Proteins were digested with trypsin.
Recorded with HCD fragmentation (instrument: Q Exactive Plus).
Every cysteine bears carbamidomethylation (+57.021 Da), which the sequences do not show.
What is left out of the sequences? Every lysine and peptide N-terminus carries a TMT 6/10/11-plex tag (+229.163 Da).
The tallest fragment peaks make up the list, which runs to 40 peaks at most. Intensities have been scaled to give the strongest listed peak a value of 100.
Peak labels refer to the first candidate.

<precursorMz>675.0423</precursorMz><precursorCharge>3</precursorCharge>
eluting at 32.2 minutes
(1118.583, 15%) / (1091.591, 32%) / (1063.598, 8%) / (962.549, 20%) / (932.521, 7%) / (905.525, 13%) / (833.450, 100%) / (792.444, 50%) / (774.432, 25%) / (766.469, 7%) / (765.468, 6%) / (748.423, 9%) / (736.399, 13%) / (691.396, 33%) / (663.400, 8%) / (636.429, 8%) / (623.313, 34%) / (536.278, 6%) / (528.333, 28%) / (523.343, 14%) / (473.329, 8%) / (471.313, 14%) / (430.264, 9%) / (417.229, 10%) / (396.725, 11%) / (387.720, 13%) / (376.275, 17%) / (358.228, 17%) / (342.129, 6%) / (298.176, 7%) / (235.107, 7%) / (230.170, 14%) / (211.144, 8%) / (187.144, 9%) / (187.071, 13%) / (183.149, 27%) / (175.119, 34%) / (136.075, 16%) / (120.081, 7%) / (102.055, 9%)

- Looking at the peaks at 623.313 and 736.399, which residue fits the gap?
  The spacing of 113.086 matches leucine or isoleucine (L/I), whose residue mass is 113.084.

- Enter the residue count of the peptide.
  A total of 16 residues.

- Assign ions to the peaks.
  y7 (833.450), b5 (792.444), y1 (175.119), y5 (623.313), b4 (691.396), b8 (1091.591), b3 (528.333), int PI-CO (183.149), b5-H2O (774.432), b7 (962.549), b1 (358.228), Y immonium (136.075), y10 (1118.583), whole tag (230.170), b2 (471.313), y6 (736.399), b6 (905.525), int GE (187.071), y7(2+) (417.229), E immonium (102.055), a4 (663.400), int PI (211.144), a8 (1063.598), F immonium (120.081), y8 (932.521), int PIS (298.176), int SF (235.107), y4 (536.278)

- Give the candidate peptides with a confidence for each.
  1) QLGYTIGEVPISFVDR (prob. 99%)

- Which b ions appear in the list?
  b1, b2, b3, b4, b5, b6, b7 and b8.

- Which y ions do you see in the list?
  y1, y4, y5, y6, y7, y8 and y10.

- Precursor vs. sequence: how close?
  The calculated value is m/z 675.0402, and the resulting error is +3.1 ppm.

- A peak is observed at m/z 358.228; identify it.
  m/z 358.228 = b1; the first residue (Q), charge 1+.